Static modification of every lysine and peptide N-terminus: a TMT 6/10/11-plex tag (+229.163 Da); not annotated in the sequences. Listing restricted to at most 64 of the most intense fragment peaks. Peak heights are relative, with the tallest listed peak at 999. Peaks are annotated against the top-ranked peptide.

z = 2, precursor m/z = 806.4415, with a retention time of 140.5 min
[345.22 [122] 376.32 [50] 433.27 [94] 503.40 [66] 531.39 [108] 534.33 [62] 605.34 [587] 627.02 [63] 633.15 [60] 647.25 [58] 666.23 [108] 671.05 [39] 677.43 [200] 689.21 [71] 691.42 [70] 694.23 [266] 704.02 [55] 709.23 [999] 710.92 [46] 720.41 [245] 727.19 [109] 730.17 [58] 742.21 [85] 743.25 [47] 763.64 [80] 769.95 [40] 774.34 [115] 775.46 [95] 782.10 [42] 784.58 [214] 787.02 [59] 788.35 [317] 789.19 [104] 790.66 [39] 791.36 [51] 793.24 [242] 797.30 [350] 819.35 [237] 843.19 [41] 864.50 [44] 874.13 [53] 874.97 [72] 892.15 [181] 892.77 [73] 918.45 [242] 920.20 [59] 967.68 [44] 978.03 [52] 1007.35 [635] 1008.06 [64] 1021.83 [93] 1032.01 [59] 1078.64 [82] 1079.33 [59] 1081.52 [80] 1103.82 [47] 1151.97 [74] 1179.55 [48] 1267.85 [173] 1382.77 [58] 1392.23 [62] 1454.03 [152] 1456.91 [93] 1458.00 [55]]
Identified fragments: 376.32 is y1; 433.27 is y2; 534.33 is y3; 605.34 is y4; 720.41 is y5; 819.35 is y6; 918.45 is y7; 1081.52 is y8; 1267.85 is y9; 345.22 is b1; 531.39 is b2; 694.23 is b3; 793.24 is b4; 1007.35 is b6; 1078.64 is b7; 1179.55 is b8; 503.40 is a2; 666.23 is a3; 864.50 is a5; 797.30 is parent-H2O++
Sequence: DWYVVDATGK [99%]
Modifications: only the fixed ones
Theoretical neutral mass: 1610.8710 Da
Mass error: -1.6 ppm
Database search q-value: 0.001
Neutral mass: 1610.868 Da

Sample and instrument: Proteolysis: trypsin. Data were collected with CID fragmentation on Orbitrap Fusion Lumos. Low-resolution MS/MS; allow 0.5 m/z on fragment masses.